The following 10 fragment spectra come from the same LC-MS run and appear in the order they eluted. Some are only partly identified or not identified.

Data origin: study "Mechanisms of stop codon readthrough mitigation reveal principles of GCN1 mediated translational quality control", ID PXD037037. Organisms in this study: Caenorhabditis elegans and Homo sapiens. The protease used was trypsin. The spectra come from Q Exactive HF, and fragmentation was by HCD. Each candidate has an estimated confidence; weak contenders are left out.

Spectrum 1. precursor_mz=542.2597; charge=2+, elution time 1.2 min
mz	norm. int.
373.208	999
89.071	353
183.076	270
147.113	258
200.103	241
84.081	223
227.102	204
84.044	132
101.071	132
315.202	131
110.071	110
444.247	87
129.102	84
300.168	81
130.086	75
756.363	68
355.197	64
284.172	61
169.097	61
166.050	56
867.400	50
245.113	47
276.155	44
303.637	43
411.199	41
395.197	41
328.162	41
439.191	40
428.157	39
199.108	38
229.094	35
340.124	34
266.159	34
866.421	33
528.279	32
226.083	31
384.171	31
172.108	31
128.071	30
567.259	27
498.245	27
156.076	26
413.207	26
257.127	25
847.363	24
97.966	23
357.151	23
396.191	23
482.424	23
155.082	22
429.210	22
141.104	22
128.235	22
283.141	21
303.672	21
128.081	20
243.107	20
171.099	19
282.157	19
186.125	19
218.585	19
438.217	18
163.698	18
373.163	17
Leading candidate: AQQNNVEH(ox)K [0.75]
Interpreted peaks: b2-NH3 183.076, y1 147.113, b2 200.103, imm. K-NH3 84.081, imm. E-H2O 84.044, imm. Q 101.071, imm. H 110.071, y1-H2O 129.102, y2 300.168, y1-NH3 130.086, y6 756.363, y7-NH3 867.400, y3-H2O 411.199, b3 328.162, y4 528.279, a2 172.108, internal QNN 357.151, y3 429.210, y2-NH3 283.141, y2-H2O 282.157

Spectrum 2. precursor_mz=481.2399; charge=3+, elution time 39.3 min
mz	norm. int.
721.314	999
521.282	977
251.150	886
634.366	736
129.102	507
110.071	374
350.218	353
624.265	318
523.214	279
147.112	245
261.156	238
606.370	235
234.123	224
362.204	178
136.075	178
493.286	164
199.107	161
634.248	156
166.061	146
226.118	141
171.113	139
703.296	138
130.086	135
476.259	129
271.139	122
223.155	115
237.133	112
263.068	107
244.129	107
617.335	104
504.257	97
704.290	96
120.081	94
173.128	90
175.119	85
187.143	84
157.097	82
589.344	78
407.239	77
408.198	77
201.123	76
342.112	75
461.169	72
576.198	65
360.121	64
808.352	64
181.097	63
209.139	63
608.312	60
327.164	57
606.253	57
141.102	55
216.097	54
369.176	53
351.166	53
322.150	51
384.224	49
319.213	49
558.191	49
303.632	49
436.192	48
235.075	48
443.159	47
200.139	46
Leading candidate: LHVGNISPTC(cam)TN(deam)K [0.55]
Interpreted peaks: y6 721.314, b5 521.282, b2 251.150, b6 634.366, y1-H2O 129.102, imm. H 110.071, b3 350.218, y5 624.265, y4 523.214, y1 147.112, a6 606.370, a5 493.286, internal PT 199.107, internal PT-CO 171.113, y1-NH3 130.086, internal VGN 271.139, a2 223.155, internal HV 237.133, y2-H2O 244.129, b6-NH3 617.335, b5-NH3 504.257, y6-NH3 704.290, internal IS-CO 173.128, internal VG 157.097, b4 407.239, internal HVGN 408.198, internal IS 201.123, y7 808.352, internal PT-H2O 181.097, internal HV-CO 209.139, y5-H2O 606.253, internal VGNI 384.224, y5-H2O²⁺ 303.632

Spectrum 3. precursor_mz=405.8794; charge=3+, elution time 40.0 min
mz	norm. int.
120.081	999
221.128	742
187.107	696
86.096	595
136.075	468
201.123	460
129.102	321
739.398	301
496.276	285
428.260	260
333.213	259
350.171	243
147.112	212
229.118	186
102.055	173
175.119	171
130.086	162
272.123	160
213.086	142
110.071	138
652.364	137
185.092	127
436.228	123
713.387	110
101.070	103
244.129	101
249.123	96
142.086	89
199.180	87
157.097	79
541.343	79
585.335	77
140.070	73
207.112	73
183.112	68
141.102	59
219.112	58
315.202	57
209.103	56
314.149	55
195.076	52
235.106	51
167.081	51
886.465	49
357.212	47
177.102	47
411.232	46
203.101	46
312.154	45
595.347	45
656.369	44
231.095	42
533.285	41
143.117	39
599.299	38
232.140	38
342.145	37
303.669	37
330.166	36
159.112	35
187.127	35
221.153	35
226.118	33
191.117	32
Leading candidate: VETFSGVYK(cm)K [0.75]
Interpreted peaks: imm. F 120.081, imm. Y 136.075, a2 201.123, y1-H2O 129.102, y6 739.398, y3 496.276, y2 333.213, y1 147.112, b2 229.118, imm. E 102.055, y1-NH3 130.086, y5 652.364, internal SGV 244.129, y2-H2O 315.202, y7 886.465, b3-H2O 312.154, y4 595.347, b3 330.166, internal SGV-H2O 226.118

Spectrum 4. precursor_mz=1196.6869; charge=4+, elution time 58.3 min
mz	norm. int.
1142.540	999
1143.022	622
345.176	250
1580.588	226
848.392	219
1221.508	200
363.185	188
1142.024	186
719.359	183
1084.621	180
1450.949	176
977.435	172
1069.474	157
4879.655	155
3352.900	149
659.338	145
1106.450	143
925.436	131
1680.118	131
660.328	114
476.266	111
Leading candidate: KGREEEDMEEEENDDDDDDDDEEDGVFDDEDEEEENIESK via the M+2 peak [0.55]
Interpreted peaks: y3-H2O 345.176, y13 1580.588, y7 848.392, y10 1221.508, y3 363.185, y6 719.359, y8 977.435, y4 476.266

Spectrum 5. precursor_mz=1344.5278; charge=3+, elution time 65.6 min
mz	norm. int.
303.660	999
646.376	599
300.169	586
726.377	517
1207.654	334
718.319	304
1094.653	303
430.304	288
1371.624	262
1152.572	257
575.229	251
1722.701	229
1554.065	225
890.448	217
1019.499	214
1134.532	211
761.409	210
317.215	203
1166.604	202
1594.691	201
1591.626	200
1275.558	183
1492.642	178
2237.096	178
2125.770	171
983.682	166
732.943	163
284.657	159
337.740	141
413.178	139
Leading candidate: LWGDDDEEEDEEEEDNKTEETGPGM(ox)DEEDSELVAK via the M+2 peak [0.40] or LWGDDDEEEDEEEEDN(deam)KTEETGPGM(ox)DEEDSELVAK via the M+1 peak [0.25] or LWGDDDEEEDEEEEDNKTEETGP(ox)GMDEEDSELVAK via the M+2 peak [0.20]
Interpreted peaks (top candidate): y6 646.376, b2 300.169, y13²⁺ 718.319, y4 430.304, y13-CH4SO 1371.624, y8 890.448, y9 1019.499, y10 1134.532, y7 761.409, y3 317.215, y28-NH3²⁺ 1591.626, y23-H2O²⁺ 1275.558, y14 1492.642

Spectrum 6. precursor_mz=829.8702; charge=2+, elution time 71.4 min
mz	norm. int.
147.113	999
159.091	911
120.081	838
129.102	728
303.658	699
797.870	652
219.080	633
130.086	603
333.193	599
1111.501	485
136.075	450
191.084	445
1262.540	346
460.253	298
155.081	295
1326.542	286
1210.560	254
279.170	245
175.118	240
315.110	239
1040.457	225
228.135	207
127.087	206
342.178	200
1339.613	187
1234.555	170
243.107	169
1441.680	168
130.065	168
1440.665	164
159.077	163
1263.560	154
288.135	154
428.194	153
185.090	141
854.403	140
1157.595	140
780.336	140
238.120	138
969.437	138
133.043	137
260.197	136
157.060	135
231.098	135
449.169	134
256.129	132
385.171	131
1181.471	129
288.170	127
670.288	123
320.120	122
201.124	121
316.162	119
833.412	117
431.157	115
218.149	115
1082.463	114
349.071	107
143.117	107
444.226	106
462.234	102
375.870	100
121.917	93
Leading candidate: M(ox)ATEVAADALGEEWK plus a sodium ion in place of a proton (+21.982 Da), site not determined [0.90]
Interpreted peaks: y1 147.113, imm. W 159.091, y1-H2O 129.102, precursor-CH4SO²⁺ 797.870, b2 219.080, y1-NH3 130.086, y2 333.193, y10 1111.501, a2 191.084, b2-CH4SO 155.081, b13 1326.542, y11 1210.560, y9 1040.457, y12 1339.613, y13 13C 1441.680, y13 1440.665, y7 854.403, y8 969.437, internal TE 231.098, b4 449.169, b3-CH4SO 256.129, b4-CH4SO 385.171, y5 670.288, y2-NH3 316.162, b4-H2O 431.157, y3-H2O 444.226, y3 462.234

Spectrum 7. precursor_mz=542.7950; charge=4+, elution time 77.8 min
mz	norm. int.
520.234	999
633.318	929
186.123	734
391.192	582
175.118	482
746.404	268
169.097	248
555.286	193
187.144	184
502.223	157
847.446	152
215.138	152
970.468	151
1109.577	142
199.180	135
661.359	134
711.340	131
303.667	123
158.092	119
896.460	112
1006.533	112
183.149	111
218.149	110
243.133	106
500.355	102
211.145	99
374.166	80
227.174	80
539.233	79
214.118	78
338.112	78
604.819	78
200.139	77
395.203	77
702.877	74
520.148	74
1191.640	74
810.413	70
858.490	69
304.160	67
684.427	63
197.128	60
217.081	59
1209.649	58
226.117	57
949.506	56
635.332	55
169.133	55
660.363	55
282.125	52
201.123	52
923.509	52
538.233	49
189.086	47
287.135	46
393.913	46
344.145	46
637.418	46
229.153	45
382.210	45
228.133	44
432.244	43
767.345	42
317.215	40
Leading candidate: NVK(cam)GPVREGDVLTLLESER [0.55] or (cam)-NVKGPVREGDVLTLLESER [0.10]
Same sequence; the site is what is uncertain.
Interpreted peaks (top candidate): y4 520.234, y5 633.318, a2 186.123, y3 391.192, y1 175.118, y6 746.404, b10²⁺ 555.286, internal LT-CO 187.144, y4-H2O 502.223, y7 847.446, internal LT 215.138, internal LL-CO 199.180, b12²⁺ 661.359, y1-NH3 158.092, internal LE 243.133, y3-NH3 374.166, internal LL 227.174, b2 214.118, b11²⁺ 604.819, b13-H2O²⁺ 702.877, y2 304.160, internal PV 197.128, internal ES 217.081, internal PV-CO 169.133, internal ES-CO 189.086, y2-NH3 287.135, b3-NH3 382.210

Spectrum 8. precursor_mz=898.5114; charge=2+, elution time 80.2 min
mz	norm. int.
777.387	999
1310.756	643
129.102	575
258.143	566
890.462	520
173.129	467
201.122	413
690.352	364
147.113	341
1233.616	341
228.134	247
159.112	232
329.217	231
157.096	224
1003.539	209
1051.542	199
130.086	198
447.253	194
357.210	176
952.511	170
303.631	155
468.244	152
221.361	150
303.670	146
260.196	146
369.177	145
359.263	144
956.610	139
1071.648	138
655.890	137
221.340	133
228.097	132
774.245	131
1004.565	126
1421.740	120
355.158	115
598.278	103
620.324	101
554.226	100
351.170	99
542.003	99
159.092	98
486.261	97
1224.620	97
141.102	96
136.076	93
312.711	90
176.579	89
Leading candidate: TVGVEPAADGK(cm)GVVVVIK [0.65]
Interpreted peaks: y13 1310.756, y1-H2O 129.102, b3 258.143, a2 173.129, b2 201.122, y1 147.113, a4 329.217, y1-NH3 130.086, b4 357.210, b5-H2O 468.244, y2 260.196, internal EPAA 369.177, y3 359.263, y9 956.610, y10 1071.648, y13²⁺ 655.890, internal PAAD 355.158, internal PAADGK(cm) 598.278, b13²⁺ 620.324, b5 486.261

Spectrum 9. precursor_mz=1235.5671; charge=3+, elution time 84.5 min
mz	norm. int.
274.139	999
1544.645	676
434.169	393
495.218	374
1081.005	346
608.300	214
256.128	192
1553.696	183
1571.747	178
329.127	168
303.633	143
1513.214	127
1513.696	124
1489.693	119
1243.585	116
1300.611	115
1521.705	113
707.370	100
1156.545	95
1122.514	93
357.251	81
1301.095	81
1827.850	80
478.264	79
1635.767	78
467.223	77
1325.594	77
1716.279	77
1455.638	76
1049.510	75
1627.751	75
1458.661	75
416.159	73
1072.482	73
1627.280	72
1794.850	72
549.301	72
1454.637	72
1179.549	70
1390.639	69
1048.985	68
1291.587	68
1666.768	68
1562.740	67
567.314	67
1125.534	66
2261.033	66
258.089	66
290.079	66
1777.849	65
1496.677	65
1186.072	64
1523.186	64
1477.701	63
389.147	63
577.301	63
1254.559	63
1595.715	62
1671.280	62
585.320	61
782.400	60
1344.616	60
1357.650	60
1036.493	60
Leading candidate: EILGTAQSVGC(cam)NVDGR(cit)HPHDIIDDINSGAVEC(cam)PAS [0.15] or EILGTAQSVGC(cam)N(deam)VDGRHPHDIIDDINSGAVEC(cam)PAS [0.15]
Same sequence; the site is what is uncertain.
Interpreted peaks (top candidate): y3 274.139, y4 434.169, y3-H2O 256.128, b30²⁺ 1571.747, internal C(cam)PA 329.127, b29-H2O²⁺ 1513.214, b29-NH3²⁺ 1513.696, b23²⁺ 1243.585, y21-NH3²⁺ 1122.514, b24²⁺ 1301.095, b32²⁺ 1716.279, b31-NH3²⁺ 1627.751, y4-H2O 416.159, b31-H2O²⁺ 1627.280, b30-H2O²⁺ 1562.740, b6-H2O 567.314, y21 2261.033, internal C(cam)P 258.089, internal EC(cam) 290.079, b17-H2O 1777.849, y28²⁺ 1496.677, b22²⁺ 1186.072, b28-H2O²⁺ 1477.701, internal VEC(cam) 389.147, b6 585.320, b8-H2O 782.400, b25²⁺ 1357.650

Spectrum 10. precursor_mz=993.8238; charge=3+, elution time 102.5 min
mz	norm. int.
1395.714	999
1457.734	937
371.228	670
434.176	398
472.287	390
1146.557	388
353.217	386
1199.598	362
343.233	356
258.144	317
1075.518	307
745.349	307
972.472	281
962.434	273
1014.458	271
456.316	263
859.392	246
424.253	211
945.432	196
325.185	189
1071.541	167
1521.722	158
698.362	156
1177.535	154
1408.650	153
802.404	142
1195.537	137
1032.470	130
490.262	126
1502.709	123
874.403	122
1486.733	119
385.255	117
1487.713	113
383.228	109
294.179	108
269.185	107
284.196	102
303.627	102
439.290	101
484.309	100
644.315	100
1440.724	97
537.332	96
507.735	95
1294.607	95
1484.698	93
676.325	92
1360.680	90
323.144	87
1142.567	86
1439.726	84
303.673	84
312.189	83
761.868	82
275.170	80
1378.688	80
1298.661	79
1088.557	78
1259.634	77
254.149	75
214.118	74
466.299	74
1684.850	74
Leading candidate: ADHQPLTEASYVN(-nh3)LPTIALC(cam)NTDSPLR [0.40]
Interpreted peaks: y13 1457.734, b4-H2O 434.176, y4 472.287, y10 1146.557, y9 1075.518, y8 962.434, b9-H2O 945.432, y7 802.404, b11-H2O 1195.537, b10-H2O 1032.470, b8-H2O 874.403, y3 385.255, internal PTIA 383.228, internal PLT-H2O 294.179, b6-H2O 644.315, y13-NH3 1440.724, b12-H2O 1294.607, y12 1360.680, y13-H2O 1439.726, internal PLT 312.189, b14²⁺ 761.868, y11 1259.634